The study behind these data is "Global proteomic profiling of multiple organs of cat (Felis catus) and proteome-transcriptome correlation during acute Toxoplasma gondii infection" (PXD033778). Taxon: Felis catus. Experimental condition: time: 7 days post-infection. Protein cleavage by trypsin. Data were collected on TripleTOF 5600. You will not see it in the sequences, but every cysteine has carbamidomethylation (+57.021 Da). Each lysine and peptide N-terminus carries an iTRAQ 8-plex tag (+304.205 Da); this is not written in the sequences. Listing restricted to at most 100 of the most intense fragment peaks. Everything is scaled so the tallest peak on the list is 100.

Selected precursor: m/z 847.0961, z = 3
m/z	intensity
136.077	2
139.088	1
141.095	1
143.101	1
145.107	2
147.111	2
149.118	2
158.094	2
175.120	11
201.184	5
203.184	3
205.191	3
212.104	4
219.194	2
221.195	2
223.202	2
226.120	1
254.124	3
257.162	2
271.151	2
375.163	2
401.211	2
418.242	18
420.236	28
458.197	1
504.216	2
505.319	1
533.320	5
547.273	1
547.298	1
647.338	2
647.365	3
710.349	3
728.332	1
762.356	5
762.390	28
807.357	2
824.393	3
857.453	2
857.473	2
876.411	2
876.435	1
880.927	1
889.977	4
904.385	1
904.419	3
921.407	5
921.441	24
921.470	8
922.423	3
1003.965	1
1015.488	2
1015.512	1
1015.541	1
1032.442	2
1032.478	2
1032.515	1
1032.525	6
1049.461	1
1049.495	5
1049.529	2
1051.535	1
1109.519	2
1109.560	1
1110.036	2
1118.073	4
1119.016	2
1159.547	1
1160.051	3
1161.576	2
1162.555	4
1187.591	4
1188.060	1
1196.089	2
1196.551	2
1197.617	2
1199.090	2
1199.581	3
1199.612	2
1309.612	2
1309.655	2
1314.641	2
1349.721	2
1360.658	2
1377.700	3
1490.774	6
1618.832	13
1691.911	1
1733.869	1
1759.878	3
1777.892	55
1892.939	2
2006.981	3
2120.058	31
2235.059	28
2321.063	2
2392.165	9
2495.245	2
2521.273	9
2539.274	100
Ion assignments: 175.120 -> y1+ | 418.242 -> y4+ | 547.273 -> y5+ | 710.349 -> y6+ | 824.393 -> y7+ | 921.441 -> y8+ | 1049.495 -> y9+ | 1309.655 -> y11+ | 1777.892 -> y15+ | 1892.939 -> y16+ | 2006.981 -> y17+ | 2120.058 -> y18+ | 420.236 -> b1+ | 533.320 -> b2+ | 647.365 -> b3+ | 762.390 -> b4+ | 876.435 -> b5+ | 1032.525 -> b6+ | 1377.700 -> b9+ | 1490.774 -> b10+ | 1618.832 -> b11+ | 158.094 -> y1-NH3+ | 257.162 -> y2-NH3+ | 401.211 -> y4-NH3+ | 807.357 -> y7-NH3+ | 904.419 -> y8-NH3+ | 1032.478 -> y9-NH3+ | 1759.878 -> y15-H2O+ | 880.927 -> y15-NH3++ | 1051.535 -> y18-H2O++ | 1015.512 -> b6-NH3+ | 1360.658 -> b9-NH3+ | 505.319 -> a2+ | 2539.274 -> parent+ | 212.104 -> internal-PN | 226.120 -> internal-QP | 271.151 -> internal-NR | 375.163 -> internal-PNY | 136.077 -> immonium Y
Match: DINDNRPTFLQPNYEGSVR
Match confidence: very high, 99%
Calculated monoisotopic mass: 2538.2770 Da
Share of listed intensity explained: 69%
Source protein: Cadherin 17 (CDH17, A0ABI7Z8Y2)
Organism: Felis catus
Neutral mass: 2538.266 Da